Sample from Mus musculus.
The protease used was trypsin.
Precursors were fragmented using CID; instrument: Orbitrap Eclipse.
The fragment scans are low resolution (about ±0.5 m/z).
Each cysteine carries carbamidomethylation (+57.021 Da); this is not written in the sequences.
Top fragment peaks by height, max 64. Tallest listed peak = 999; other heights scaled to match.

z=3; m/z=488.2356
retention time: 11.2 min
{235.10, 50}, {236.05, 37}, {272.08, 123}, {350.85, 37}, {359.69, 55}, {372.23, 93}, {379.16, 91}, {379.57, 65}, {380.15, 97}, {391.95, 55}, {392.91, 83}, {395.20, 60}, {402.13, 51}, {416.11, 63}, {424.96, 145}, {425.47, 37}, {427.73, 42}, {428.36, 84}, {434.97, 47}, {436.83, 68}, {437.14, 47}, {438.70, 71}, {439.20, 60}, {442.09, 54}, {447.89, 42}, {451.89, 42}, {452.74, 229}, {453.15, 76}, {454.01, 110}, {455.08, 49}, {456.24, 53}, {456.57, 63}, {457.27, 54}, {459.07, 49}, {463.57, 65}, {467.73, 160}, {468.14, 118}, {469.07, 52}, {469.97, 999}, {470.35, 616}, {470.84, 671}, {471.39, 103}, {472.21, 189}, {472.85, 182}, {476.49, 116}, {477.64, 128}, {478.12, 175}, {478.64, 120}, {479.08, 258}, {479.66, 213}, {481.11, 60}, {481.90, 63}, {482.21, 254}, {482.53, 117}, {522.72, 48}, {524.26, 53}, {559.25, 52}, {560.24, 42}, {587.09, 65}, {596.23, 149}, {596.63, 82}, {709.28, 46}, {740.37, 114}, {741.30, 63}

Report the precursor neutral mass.
Neutral mass = 3 × (m/z − 1.00728) = 1461.685 Da.

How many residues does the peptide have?
A total of 13 residues.

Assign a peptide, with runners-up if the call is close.
KHEEPPADSAEPR
ID confidence: confident, 99%

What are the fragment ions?
469.97 y9(2+), 452.74 b8(2+), 472.21 y4, 596.23 b11(2+), 272.08 y2, 482.53 precursor-18(3+), 524.26 b4, 559.25 y5

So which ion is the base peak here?
At m/z 469.97: y9(2+), corresponding to the last 9 residues (PPADSAEPR), charge 2+.

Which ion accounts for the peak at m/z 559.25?
What appears at m/z 559.25 is y5, namely the last 5 residues (SAEPR), charge 1+.

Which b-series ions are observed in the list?
b4, b8 and b11.